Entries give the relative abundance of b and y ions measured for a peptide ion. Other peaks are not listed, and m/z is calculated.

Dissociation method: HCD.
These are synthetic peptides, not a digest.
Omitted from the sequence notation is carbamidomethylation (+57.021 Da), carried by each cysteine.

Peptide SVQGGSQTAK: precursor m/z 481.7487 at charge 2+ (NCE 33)
147.113 250 = y1
187.108 310 = b2
218.150 140 = y2
267.648 20 = y5 2+
296.158 20 = y6 2+
315.166 40 = b3
319.198 270 = y3
372.188 20 = b4
388.698 50 = y8 2+
447.256 70 = y4
534.288 100 = y5
591.310 190 = y6
648.331 999 = y7
776.390 470 = y8

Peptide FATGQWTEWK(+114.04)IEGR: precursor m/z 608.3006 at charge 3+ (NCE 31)
175.119 150 = y1
219.113 649 = b2
232.140 460 = y2
237.637 20 = y4 2+
320.160 80 = b3
358.706 110 = y5 2+
361.183 599 = y3
451.746 310 = y6 2+
474.267 999 = y4
505.241 60 = b5
516.267 70 = y7 2+
566.791 70 = y8 2+
659.831 200 = y9 2+
691.320 40 = b6
716.405 619 = y5
723.860 50 = y10 2+
752.371 140 = y11 2+
792.367 20 = b7
802.894 280 = y12 2+
838.413 100 = y13 2+
902.484 579 = y6
1031.527 430 = y7
1107.489 20 = b9
1132.575 519 = y8
1318.654 240 = y9

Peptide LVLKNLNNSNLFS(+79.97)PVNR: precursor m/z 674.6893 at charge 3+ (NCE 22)
175.119 80 = y1
213.160 320 = b2
289.162 110 = y2
400.179 320 = y6 2+
455.279 170 = b8 2+
456.721 150 = y7 2+
485.283 589 = y4
498.795 210 = b9 2+
513.742 120 = y8 2+
555.817 589 = b10 2+
557.258 100 = y9 2+
612.359 839 = b11 2+
652.281 689 = y5
685.893 170 = b12 2+
799.350 999 = y6
905.454 679 = y15 2+
912.434 400 = y7
996.584 130 = b9
1026.477 290 = y8
1110.627 240 = b10
1223.711 200 = b11

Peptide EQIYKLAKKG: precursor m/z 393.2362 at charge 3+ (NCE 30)
202.137 20 = y4 2+
204.134 410 = y2
258.108 90 = b2
258.679 100 = y5 2+
322.726 420 = y6 2+
332.229 230 = y3
371.193 20 = b3
403.266 430 = y4
404.258 999 = y7 2+
460.800 450 = y8 2+
516.350 559 = y5
524.829 20 = y9 2+
644.445 290 = y6
807.509 100 = y7

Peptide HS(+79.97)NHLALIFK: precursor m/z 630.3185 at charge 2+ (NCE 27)
147.113 430 = y1
294.181 999 = y2
305.065 80 = b2
370.647 170 = b6 2+
407.265 180 = y3
427.189 300 = b7 2+
483.731 170 = b8 2+
520.349 90 = y4
561.789 100 = y9 2+
591.386 180 = y5
740.288 110 = b6
841.529 110 = y7
853.372 190 = b7
955.572 100 = y8
966.456 310 = b8
1113.524 140 = b9
1122.571 80 = y9

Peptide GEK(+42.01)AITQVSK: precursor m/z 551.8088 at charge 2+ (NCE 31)
147.113 170 = y1
187.071 180 = b2
234.145 380 = y2
333.213 180 = y3
357.177 689 = b3
428.214 250 = b4
458.777 380 = y8 2+
461.272 110 = y4
541.298 60 = b5
562.320 669 = y5
675.404 659 = y6
746.441 999 = y7
869.473 10 = b8
916.546 280 = y8

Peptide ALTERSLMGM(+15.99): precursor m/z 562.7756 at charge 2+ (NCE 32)
166.053 699 = y1
185.128 260 = b2
223.075 869 = y2
286.176 40 = b3
354.115 220 = y3
470.715 20 = y8 2+
571.320 90 = b5
658.352 100 = b6
710.332 120 = y6
771.436 350 = b7
839.375 170 = y7
902.476 709 = b8
940.423 999 = y8
959.498 300 = b9
1053.507 30 = y9

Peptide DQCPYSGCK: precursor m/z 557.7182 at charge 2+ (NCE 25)
147.113 30 = y1
244.093 549 = b2
307.143 10 = y2
356.160 20 = y6 2+
364.165 60 = y3
404.123 410 = b3
436.175 250 = y7 2+
451.197 90 = y4
500.205 30 = y8 2+
614.260 40 = y5
664.240 20 = b5
711.313 999 = y6
871.344 669 = y7
968.324 20 = b8

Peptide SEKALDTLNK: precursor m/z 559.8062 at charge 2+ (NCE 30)
147.113 609 = y1
217.082 220 = b2
261.156 490 = y2
345.177 70 = b3
373.190 70 = b7 2+
374.240 80 = y3
416.214 300 = b4
451.769 789 = y8 2+
475.287 280 = y4
516.290 190 = y9 2+
529.298 160 = b5
590.314 240 = y5
644.325 180 = b6
703.398 529 = y6
774.436 999 = y7
858.457 180 = b8
902.531 420 = y8
972.500 150 = b9

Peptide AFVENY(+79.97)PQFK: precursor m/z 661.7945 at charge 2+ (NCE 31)
147.113 180 = y1
219.113 999 = b2
294.181 130 = y2
318.181 170 = b3
438.686 20 = y6 2+
503.208 30 = y7 2+
519.293 769 = y4
552.742 160 = y8 2+
561.267 20 = b5
626.276 30 = y9 2+
762.322 250 = y5
804.296 20 = b6
876.365 659 = y6
1005.408 390 = y7
1104.476 549 = y8

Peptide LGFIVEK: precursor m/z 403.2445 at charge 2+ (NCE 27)
147.113 150 = y1
171.113 260 = b2
276.155 300 = y2
318.181 410 = b3
375.224 549 = y3
431.265 10 = b4
488.308 300 = y4
635.376 370 = y5
659.376 50 = b6
692.398 999 = y6

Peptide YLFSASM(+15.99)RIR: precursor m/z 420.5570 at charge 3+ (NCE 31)
175.119 166 = y1
277.155 143 = b2
288.203 24 = y2
375.208 48 = y6 2+
418.724 238 = y7 2+
492.258 999 = y8 2+
548.800 285 = y9 2+